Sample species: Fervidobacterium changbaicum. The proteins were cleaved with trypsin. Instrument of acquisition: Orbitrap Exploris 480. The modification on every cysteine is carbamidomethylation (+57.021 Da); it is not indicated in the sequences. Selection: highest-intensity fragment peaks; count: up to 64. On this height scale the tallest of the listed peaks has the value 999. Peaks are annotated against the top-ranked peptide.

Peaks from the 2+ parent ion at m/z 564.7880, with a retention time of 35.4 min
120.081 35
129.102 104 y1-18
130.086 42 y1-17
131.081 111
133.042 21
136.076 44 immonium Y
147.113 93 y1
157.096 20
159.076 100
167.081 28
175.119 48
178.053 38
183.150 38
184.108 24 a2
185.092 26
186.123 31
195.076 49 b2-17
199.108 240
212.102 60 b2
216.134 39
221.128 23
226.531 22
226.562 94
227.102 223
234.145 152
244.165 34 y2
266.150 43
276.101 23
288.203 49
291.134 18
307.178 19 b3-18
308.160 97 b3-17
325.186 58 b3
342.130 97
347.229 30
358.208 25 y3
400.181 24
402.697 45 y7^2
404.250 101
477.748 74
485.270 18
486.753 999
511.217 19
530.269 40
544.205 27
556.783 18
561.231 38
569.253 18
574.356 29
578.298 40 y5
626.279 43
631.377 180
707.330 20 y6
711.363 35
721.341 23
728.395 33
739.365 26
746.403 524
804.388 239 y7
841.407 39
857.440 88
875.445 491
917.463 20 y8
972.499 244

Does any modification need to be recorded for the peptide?
No, there is none to report.

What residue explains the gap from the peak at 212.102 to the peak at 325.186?
Observed 113.084, residue mass 113.084, matched to leucine or isoleucine (L/I).

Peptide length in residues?
It has 10 residues.

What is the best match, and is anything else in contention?
NPLPEGYNPK
Match probability: 0.99
Alternative assignments: none

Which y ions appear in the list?
y1, y2, y3, y5, y6, y7 and y8.

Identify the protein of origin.
Phosphoesterase (CBS1_05365, A0ABX5QRW8), residues 47 to 56.